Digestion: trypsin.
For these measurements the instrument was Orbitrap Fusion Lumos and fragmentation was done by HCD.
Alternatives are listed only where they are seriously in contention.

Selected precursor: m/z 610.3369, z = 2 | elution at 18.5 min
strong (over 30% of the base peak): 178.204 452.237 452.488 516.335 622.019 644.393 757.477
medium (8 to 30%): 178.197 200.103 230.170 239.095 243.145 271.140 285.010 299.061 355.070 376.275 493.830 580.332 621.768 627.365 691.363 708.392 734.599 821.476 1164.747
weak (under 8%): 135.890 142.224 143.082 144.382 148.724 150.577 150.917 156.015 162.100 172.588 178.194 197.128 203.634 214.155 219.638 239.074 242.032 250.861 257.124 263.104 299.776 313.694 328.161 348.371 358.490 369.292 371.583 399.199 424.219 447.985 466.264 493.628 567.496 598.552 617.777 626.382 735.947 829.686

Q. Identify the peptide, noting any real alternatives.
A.
1. AAGAQIQGM(ox)K(tmt) (almost certain)

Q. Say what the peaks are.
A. b2 = 143.082 | b3 = 200.103 | intact tag = 230.170 | a4 = 243.145 | b4 = 271.140 | y1 = 376.275 | b5 = 399.199 | y3-CH4SO = 516.335 | y3 = 580.332 | y4-CH4SO = 644.393 | y4-NH3 = 691.363 | y4 = 708.392 | y5-CH4SO = 757.477 | y5 = 821.476